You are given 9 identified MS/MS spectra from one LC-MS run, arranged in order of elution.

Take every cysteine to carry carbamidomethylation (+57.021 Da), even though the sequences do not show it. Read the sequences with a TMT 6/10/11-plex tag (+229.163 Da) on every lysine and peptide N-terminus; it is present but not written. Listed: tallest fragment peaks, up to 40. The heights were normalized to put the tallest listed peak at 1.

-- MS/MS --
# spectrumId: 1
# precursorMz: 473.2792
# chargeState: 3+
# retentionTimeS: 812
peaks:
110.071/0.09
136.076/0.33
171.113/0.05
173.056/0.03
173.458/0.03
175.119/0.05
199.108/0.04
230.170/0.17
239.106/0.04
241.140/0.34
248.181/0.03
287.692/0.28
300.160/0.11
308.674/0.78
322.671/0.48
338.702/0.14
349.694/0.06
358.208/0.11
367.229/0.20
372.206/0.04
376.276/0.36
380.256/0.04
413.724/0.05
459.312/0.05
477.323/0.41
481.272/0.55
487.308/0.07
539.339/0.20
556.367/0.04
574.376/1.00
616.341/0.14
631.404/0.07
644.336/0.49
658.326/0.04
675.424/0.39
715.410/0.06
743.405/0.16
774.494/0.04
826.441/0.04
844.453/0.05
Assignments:
| m/z | ion |
|---|---|
| 110.071 | imm. H |
| 136.076 | imm. Y |
| 171.113 | internal-TP-CO |
| 199.108 | internal-TP |
| 230.170 | intact tag |
| 241.140 | b2++ |
| 287.692 | y3++ |
| 322.671 | b3++ |
| 367.229 | b1 |
| 372.206 | b4++ |
| 376.276 | y1 |
| 413.724 | b5-H2O++ |
| 459.312 | y2-H2O |
| 477.323 | y2 |
| 481.272 | b2 |
| 556.367 | y3-H2O |
| 574.376 | y3 |
| 616.341 | a3 |
| 644.336 | b3 |
| 675.424 | y4 |
| 715.410 | a4 |
| 743.405 | b4 |
| 774.494 | y5 |
| 826.441 | b5-H2O |
| 844.453 | b5 |
ID: HNYVTPTK
Reliability: confident
Not ruled out: n/a
Intensity explained: 76%; Precursor neutral mass: 1416.816 Da; Residues the ladder does not order: none

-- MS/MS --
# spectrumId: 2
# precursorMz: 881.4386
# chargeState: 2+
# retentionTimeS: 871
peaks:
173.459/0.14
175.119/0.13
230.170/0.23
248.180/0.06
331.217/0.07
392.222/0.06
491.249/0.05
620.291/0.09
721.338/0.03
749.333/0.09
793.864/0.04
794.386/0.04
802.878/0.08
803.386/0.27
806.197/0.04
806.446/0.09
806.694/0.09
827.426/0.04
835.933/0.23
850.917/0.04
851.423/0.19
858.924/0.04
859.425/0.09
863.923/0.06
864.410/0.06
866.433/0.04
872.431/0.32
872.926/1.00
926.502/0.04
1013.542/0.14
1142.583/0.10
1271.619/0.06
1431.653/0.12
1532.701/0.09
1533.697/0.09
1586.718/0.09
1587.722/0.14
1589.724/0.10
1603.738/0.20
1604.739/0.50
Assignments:
| m/z | ion |
|---|---|
| 175.119 | y1 |
| 230.170 | intact tag |
| 331.217 | b1 |
| 491.249 | b2 |
| 620.291 | b3 |
| 721.338 | a4 |
| 749.333 | b4 |
| 794.386 | b9++ |
| 872.431 | prec-H2O++ |
| 872.926 | prec-NH3++ |
| 926.502 | y5 |
| 1013.542 | y6 |
| 1142.583 | y7 |
| 1271.619 | y8 |
| 1431.653 | y9 |
ID: TCEESSFCKR
Reliability: confident
Not ruled out: n/a
Intensity explained: 47%; Precursor neutral mass: 1760.863 Da; Residues the ladder does not order: S6-K9

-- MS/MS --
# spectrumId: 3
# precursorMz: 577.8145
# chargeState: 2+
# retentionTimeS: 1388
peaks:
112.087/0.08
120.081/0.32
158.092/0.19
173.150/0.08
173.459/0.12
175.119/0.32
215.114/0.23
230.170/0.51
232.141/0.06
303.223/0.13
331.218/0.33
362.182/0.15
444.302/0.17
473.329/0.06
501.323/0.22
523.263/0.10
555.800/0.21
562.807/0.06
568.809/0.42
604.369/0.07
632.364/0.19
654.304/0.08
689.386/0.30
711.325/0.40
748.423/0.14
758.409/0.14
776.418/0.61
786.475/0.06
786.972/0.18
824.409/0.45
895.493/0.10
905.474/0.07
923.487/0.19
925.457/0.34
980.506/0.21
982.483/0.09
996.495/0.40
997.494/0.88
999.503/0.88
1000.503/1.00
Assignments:
| m/z | ion |
|---|---|
| 112.087 | imm. R-NH3 |
| 120.081 | imm. F |
| 158.092 | y1-NH3 |
| 175.119 | y1 |
| 215.114 | y2-NH3 |
| 230.170 | intact tag |
| 232.141 | y2 |
| 303.223 | a1 |
| 331.218 | b1 |
| 362.182 | y3-NH3 |
| 444.302 | b2 |
| 473.329 | a3 |
| 501.323 | b3 |
| 523.263 | y5 |
| 568.809 | prec-H2O++ |
| 604.369 | a4 |
| 632.364 | b4 |
| 654.304 | y6 |
| 689.386 | b5 |
| 711.325 | y7 |
| 748.423 | a6 |
| 758.409 | b6-H2O |
| 776.418 | b6 |
| 824.409 | y8 |
| 895.493 | a7 |
| 905.474 | b7-H2O |
| 923.487 | b7 |
| 980.506 | b8 |
ID: TLGMGSFGR
Reliability: confident
Not ruled out: n/a
Intensity explained: 59%; Precursor neutral mass: 1153.614 Da; Residues the ladder does not order: none

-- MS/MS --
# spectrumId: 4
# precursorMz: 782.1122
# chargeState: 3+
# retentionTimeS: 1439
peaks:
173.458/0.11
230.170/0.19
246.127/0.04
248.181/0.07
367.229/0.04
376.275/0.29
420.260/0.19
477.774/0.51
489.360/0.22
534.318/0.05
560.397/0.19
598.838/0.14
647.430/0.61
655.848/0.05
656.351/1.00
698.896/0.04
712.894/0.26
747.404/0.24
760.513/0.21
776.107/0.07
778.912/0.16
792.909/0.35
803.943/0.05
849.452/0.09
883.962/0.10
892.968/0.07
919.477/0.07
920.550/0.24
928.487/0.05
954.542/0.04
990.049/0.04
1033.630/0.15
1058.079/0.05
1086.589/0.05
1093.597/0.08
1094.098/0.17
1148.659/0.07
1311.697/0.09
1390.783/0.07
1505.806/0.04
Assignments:
| m/z | ion |
|---|---|
| 230.170 | intact tag |
| 367.229 | b1 |
| 376.275 | y1 |
| 420.260 | b3++ |
| 477.774 | b4++ |
| 489.360 | y2 |
| 534.318 | b5++ |
| 560.397 | y3 |
| 598.838 | b6++ |
| 647.430 | y4 |
| 656.351 | b7++ |
| 712.894 | b8++ |
| 760.513 | y5 |
| 776.107 | prec-H2O+++ |
| 792.909 | b9++ |
| 849.452 | b10++ |
| 883.962 | b11-H2O++ |
| 892.968 | b11++ |
| 919.477 | b12-H2O++ |
| 920.550 | y6 |
| 928.487 | b12++ |
| 954.542 | b4 |
| 1033.630 | y7 |
| 1148.659 | y8 |
| 1311.697 | b7 |
| 1390.783 | y10 |
| 1505.806 | y11 |
ID: HKDDIEDICISAIK
Reliability: confident
Not ruled out: n/a
Intensity explained: 82%; Precursor neutral mass: 2343.315 Da; Residues the ladder does not order: K2-D3

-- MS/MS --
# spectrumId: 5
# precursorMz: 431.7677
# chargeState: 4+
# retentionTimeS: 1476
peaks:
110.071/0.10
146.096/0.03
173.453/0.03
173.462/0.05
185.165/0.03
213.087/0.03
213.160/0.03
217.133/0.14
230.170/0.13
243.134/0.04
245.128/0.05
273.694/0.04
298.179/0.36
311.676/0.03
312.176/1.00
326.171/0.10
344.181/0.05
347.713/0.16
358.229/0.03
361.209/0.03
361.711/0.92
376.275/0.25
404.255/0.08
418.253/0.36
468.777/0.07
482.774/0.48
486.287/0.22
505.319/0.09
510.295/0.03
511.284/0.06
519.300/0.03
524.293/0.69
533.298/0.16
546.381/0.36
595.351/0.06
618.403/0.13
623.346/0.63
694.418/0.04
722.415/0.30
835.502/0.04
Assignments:
| m/z | ion |
|---|---|
| 110.071 | imm. H |
| 185.165 | internal-VI-CO |
| 213.160 | internal-VI |
| 230.170 | intact tag |
| 243.134 | internal-IE |
| 273.694 | y3++ |
| 312.176 | b3++ |
| 326.171 | internal-IET-H2O |
| 344.181 | internal-IET |
| 358.229 | b1 |
| 361.711 | b4++ |
| 376.275 | y1 |
| 418.253 | b5++ |
| 482.774 | b6++ |
| 486.287 | b2 |
| 524.293 | b7-H2O++ |
| 533.298 | b7++ |
| 546.381 | y3 |
| 595.351 | a3 |
| 623.346 | b3 |
| 694.418 | a4 |
| 722.415 | b4 |
| 835.502 | b5 |
ID: QQHVIETLIGK
Reliability: confident
Not ruled out: n/a
Intensity explained: 81%; Precursor neutral mass: 1723.042 Da; Residues the ladder does not order: I9-G10

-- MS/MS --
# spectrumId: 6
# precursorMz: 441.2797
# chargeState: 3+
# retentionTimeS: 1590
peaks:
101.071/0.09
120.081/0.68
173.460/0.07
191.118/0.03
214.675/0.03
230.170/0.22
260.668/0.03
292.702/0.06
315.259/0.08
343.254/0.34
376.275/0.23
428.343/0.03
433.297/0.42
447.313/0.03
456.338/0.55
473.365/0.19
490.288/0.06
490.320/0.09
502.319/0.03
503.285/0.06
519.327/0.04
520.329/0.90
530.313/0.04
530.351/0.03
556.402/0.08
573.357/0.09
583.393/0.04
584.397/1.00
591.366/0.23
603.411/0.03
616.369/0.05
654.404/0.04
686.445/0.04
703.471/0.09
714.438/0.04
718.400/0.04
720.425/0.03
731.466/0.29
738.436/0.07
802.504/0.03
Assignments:
| m/z | ion |
|---|---|
| 101.071 | imm. Q |
| 120.081 | imm. F |
| 230.170 | intact tag |
| 260.668 | y3++ |
| 315.259 | a1 |
| 343.254 | b1 |
| 376.275 | y1 |
| 428.343 | a2 |
| 433.297 | y2 |
| 456.338 | b2 |
| 490.288 | y7++ |
| 502.319 | y3-H2O |
| 520.329 | y3 |
| 556.402 | a3 |
| 573.357 | y4-H2O |
| 584.397 | b3 |
| 591.366 | y4 |
| 703.471 | a4 |
| 714.438 | b4-NH3 |
| 720.425 | y5-H2O |
| 731.466 | b4 |
| 738.436 | y5 |
| 802.504 | b5 |
ID: IIQFASGK
Reliability: confident
Not ruled out: n/a
Intensity explained: 86%; Precursor neutral mass: 1320.817 Da; Residues the ladder does not order: none

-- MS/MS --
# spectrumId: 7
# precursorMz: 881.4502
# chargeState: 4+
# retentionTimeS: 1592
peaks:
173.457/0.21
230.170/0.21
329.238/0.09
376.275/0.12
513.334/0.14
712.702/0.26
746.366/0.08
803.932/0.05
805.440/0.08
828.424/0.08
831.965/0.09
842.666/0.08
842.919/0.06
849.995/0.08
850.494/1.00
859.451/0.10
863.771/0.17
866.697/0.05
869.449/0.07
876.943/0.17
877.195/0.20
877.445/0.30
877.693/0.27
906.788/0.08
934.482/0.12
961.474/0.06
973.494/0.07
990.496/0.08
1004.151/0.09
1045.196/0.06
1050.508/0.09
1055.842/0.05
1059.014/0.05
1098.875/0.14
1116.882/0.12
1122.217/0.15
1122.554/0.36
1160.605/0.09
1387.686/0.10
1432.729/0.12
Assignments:
| m/z | ion |
|---|---|
| 230.170 | intact tag |
| 376.275 | y1 |
| 513.334 | y2 |
| 712.702 | y13+++ |
| 746.366 | b4 |
| 803.932 | y9++ |
| 805.440 | y4 |
| 859.451 | b5 |
| 863.771 | b17+++ |
| 869.449 | y10++ |
| 876.943 | prec-H2O++++ |
| 877.195 | prec-NH3++++ |
| 877.445 | prec-NH3++++ M+1 |
| 877.693 | prec-NH3++++ M+2 |
| 906.788 | b18+++ |
| 934.482 | y5 |
| 973.494 | b6 |
| 990.496 | y12++ |
| 1004.151 | b20+++ |
| 1045.196 | y21+++ |
| 1059.014 | b15++ |
| 1387.686 | b9 |
ID: CQEVINWLDRNQMAEKDEYEHK
Reliability: confident
Not ruled out: n/a
Intensity explained: 50%; Precursor neutral mass: 3521.772 Da; Residues the ladder does not order: Q2-V4, W7-D9, N11-Q12, A14-E15, K16-D17, Y19-E20

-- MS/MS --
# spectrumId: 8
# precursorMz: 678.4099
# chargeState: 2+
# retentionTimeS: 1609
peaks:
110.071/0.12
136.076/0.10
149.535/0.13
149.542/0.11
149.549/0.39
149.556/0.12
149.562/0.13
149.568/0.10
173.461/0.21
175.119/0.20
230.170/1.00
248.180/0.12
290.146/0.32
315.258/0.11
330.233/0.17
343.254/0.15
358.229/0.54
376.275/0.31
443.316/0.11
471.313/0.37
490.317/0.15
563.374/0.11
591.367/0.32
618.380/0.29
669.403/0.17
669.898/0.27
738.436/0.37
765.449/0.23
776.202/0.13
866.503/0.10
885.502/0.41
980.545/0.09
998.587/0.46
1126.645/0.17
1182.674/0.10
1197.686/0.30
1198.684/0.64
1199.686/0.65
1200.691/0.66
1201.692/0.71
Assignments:
| m/z | ion |
|---|---|
| 230.170 | intact tag |
| 330.233 | a1 |
| 358.229 | b1 |
| 376.275 | y1 |
| 443.316 | a2 |
| 471.313 | b2 |
| 490.317 | y2 |
| 591.367 | y3 |
| 618.380 | b3 |
| 669.403 | prec-H2O++ |
| 669.898 | prec-NH3++ |
| 738.436 | y4 |
| 765.449 | b4 |
| 866.503 | b5 |
| 885.502 | y5 |
| 980.545 | b6 |
| 998.587 | y6 |
ID: QLFFTNK
Reliability: confident
Not ruled out: n/a
Intensity explained: 48%; Precursor neutral mass: 1354.805 Da; Residues the ladder does not order: none

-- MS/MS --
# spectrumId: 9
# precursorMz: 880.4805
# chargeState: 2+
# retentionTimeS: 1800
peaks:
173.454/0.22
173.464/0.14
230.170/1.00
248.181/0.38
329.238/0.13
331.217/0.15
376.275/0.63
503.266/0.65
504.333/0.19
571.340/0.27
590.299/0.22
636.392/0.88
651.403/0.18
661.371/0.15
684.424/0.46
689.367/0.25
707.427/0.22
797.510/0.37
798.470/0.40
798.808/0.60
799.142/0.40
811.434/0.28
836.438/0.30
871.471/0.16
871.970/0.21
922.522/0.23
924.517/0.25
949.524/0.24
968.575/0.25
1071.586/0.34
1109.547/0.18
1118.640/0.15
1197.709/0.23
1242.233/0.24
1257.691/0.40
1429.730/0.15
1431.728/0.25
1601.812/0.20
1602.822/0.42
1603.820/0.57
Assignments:
| m/z | ion |
|---|---|
| 230.170 | intact tag |
| 331.217 | b1 |
| 376.275 | y1 |
| 503.266 | b3 |
| 504.333 | y2 |
| 590.299 | b4 |
| 651.403 | y3 |
| 661.371 | a5 |
| 689.367 | b5 |
| 811.434 | y4 |
| 836.438 | b6 |
| 871.471 | prec-H2O++ |
| 871.970 | prec-NH3++ |
| 924.517 | y5 |
| 949.524 | b7 |
| 1071.586 | y6 |
| 1109.547 | b8 |
| 1257.691 | y8 |
| 1429.730 | y10 |
ID: TGDSVFLCFQK
Reliability: confident
Not ruled out: n/a
Intensity explained: 46%; Precursor neutral mass: 1758.946 Da; Residues the ladder does not order: G2-D3

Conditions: The sample material stems from Homo sapiens. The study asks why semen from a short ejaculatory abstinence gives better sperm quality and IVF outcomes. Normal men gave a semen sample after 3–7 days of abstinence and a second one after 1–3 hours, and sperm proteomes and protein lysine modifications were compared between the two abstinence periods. Sample details: material: sperm from semen; clinical group: normal. The peptides come from proteins digested with trypsin. Tandem mass spectra were obtained on Orbitrap Fusion by means of HCD fragmentation.